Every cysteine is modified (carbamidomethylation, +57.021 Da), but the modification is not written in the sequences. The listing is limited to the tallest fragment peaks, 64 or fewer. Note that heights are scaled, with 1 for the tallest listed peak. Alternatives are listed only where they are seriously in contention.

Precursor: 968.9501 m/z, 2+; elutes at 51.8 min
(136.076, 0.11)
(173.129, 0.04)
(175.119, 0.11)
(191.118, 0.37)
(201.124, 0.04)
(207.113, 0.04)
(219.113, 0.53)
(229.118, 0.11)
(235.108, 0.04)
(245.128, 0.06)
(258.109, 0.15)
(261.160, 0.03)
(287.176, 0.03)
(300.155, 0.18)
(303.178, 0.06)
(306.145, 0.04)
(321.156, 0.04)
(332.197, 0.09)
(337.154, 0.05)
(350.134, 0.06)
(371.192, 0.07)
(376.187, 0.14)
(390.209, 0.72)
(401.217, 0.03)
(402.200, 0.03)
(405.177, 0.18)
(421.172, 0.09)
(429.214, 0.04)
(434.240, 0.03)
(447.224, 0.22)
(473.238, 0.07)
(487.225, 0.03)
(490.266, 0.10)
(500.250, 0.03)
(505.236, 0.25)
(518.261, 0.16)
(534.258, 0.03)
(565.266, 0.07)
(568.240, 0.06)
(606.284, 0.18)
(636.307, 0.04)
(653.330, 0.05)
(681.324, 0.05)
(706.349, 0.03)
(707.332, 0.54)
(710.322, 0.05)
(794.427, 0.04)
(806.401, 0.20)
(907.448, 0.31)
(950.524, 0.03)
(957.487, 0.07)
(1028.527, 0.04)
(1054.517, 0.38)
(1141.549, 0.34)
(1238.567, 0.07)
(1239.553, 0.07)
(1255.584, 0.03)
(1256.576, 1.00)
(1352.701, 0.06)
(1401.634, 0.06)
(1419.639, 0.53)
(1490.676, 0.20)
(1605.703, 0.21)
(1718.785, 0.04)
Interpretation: AFLDAYN[+0.9840]SFTVTTN[+0.9840]SQR (near certain)
Modifications: deamidation on N7 and deamidation on N14
Elemental formula: C85H125N21O31
Calculated monoisotopic mass: 1935.8850 Da
Error: +0.3 ppm
Backbone bonds with an ion: 15 of 16
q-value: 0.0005
Protein: Thiol:disulfide interchange protein (H16_A0161, Q0KFA8)
Protein's organism: Cupriavidus necator
Order not shown by the fragments: A1-F2
Ion assignments:
(136.076, 0.11) [immonium Y]
(173.129, 0.04) [int. TV-28]
(175.119, 0.11) [y1]
(191.118, 0.37) [a2]
(201.124, 0.04) [int. TV]
(207.113, 0.04) [int. AY-28]
(219.113, 0.53) [b2]
(229.118, 0.11) [int. LD]
(235.108, 0.04) [int. AY]
(245.128, 0.06) [unassigned]
(258.109, 0.15) [unassigned]
(261.160, 0.03) [int. FL]
(287.176, 0.03) [unassigned]
(300.155, 0.18) [int. LDA]
(303.178, 0.06) [y2]
(306.145, 0.04) [unassigned]
(321.156, 0.04) [unassigned]
(332.197, 0.09) [b3]
(337.154, 0.05) [unassigned]
(350.134, 0.06) [int. DAY]
(371.192, 0.07) [unassigned]
(376.187, 0.14) [int. FLD]
(390.209, 0.72) [y3]
(401.217, 0.03) [unassigned]
(402.200, 0.03) [unassigned]
(405.177, 0.18) [unassigned]
(421.172, 0.09) [unassigned]
(429.214, 0.04) [b4-18]
(434.240, 0.03) [unassigned]
(447.224, 0.22) [b4]
(473.238, 0.07) [unassigned]
(487.225, 0.03) [y4-18]
(490.266, 0.10) [a5]
(500.250, 0.03) [b5-18]
(505.236, 0.25) [y4]
(518.261, 0.16) [b5]
(534.258, 0.03) [unassigned]
(565.266, 0.07) [unassigned]
(568.240, 0.06) [unassigned]
(606.284, 0.18) [y5]
(636.307, 0.04) [unassigned]
(653.330, 0.05) [a6]
(681.324, 0.05) [b6]
(706.349, 0.03) [unassigned]
(707.332, 0.54) [y6]
(710.322, 0.05) [y12(2+)]
(794.427, 0.04) [unassigned]
(806.401, 0.20) [y7]
(907.448, 0.31) [y8]
(950.524, 0.03) [unassigned]
(957.487, 0.07) [unassigned]
(1028.527, 0.04) [unassigned]
(1054.517, 0.38) [y9]
(1141.549, 0.34) [y10]
(1238.567, 0.07) [y11-18]
(1239.553, 0.07) [y11-17]
(1255.584, 0.03) [unassigned]
(1256.576, 1.00) [y11]
(1352.701, 0.06) [unassigned]
(1401.634, 0.06) [y12-18]
(1419.639, 0.53) [y12]
(1490.676, 0.20) [y13]
(1605.703, 0.21) [y14]
(1718.785, 0.04) [y15]

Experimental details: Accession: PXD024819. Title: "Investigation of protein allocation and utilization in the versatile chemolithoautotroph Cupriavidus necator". Species of origin: Cupriavidus necator H16. Sample details: strain: H16 (DSM 428); genome: GCA_000009285.2; material: whole cells; setting: chemostat steady state; medium: minimal medium, ammonium limitation (fructose carbon source); dilution rate: 0.20 per hour. Proteins were cut into peptides with trypsin. How were the spectra acquired? On Q Exactive HF, using HCD.